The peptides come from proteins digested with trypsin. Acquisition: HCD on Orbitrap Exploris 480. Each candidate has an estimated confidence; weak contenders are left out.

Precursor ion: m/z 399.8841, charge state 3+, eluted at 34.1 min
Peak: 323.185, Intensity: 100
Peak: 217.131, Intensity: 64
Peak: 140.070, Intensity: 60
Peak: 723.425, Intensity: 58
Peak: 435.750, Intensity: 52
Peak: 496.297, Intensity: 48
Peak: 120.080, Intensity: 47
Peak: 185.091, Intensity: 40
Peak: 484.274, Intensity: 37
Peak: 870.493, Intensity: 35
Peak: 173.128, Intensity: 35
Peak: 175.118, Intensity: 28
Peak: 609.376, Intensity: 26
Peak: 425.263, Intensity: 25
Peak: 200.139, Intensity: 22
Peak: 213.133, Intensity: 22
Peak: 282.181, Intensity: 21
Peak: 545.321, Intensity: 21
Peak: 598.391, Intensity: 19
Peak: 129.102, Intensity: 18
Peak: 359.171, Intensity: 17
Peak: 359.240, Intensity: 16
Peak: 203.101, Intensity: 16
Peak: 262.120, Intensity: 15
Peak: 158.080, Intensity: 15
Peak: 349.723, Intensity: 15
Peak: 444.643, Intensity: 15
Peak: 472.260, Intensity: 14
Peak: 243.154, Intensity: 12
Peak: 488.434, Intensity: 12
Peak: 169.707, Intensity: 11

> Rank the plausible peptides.
ETPFNLAHLR
How sure: secure
Close rivals: none

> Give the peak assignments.
323.19 = y8^3; 723.43 = y6; 435.75 = y7^2; 496.30 = y4; 120.08 = F immonium; 484.27 = y8^2; 870.49 = y7; 175.12 = y1; 609.38 = y5; 425.26 = y3; 213.13 = y3^2; 359.17 = internal PFN; 203.10 = a2